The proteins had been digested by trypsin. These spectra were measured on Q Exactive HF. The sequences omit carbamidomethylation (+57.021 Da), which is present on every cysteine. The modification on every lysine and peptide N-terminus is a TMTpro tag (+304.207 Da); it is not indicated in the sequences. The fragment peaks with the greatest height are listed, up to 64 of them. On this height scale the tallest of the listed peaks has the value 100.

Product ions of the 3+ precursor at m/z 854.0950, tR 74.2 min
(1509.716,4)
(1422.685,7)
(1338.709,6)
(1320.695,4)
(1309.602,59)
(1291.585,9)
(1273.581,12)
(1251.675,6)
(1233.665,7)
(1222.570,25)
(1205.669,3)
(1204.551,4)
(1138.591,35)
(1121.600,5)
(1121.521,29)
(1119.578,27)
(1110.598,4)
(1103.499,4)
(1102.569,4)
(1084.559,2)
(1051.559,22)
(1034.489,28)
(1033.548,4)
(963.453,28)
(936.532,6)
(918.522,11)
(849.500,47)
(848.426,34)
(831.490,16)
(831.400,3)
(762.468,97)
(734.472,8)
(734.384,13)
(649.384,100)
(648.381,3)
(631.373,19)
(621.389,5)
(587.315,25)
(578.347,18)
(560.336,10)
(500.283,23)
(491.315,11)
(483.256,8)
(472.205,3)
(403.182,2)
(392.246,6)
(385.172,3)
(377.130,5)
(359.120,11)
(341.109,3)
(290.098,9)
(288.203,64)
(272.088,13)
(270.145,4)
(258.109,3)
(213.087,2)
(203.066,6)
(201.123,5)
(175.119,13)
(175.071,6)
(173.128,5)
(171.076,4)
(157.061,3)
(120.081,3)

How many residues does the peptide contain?
Its length is 22 residues.

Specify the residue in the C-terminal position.
R, arginine.

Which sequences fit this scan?
SVSAISSDSISTSADNFSPDLR
Confidence: 99%
Not ruled out: none in contention

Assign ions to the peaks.
649.384 b4; 762.468 b5; 288.203 y2; 1309.602 y12; 849.500 b6; 1138.591 b9; 848.426 y7; 1121.521 y10; 963.453 y8; 1034.489 y9; 1222.570 y11; 587.315 y5; 500.283 y4; 1051.559 b8; 631.373 b4-H2O; 578.347 b3; 831.490 b6-H2O; 175.119 y1; 272.088 int. SSD-H2O; 734.384 y6; 491.315 b2; 918.522 b7-H2O; 560.336 b3-H2O; 290.098 int. SSD; 1291.585 y12-H2O; 483.256 y4-NH3; 734.472 a5; 1233.665 b10-H2O; 1422.685 y13; 936.532 b7; 392.246 b1; 175.071 int. SS; 1251.675 b10; 1338.709 b11; 203.066 int. SD; 201.123 int. IS; 377.130 int. SSDS; 621.389 a4; 173.128 int. IS-CO; 1033.548 b8-H2O; 1509.716 y14; 1110.598 a9; 1320.695 b11-H2O; 1204.551 y11-H2O; 157.061 int. SS-H2O; 831.400 y7-NH3; 120.081 immonium F; 213.087 int. PD; 403.182 int. ISSD

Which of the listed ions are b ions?
b1, b2, b3, b4, b5, b6, b7, b8, b9, b10 and b11.

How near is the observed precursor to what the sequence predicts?
Theoretical m/z 854.0948; mass error +0.3 ppm.

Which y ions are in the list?
y1, y2, y4, y5, y6, y7, y8, y9, y10, y11, y12, y13 and y14.

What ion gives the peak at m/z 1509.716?
That's y14 at m/z 1509.716, in other words the last 14 residues (SISTSADNFSPDLR), charge 1+.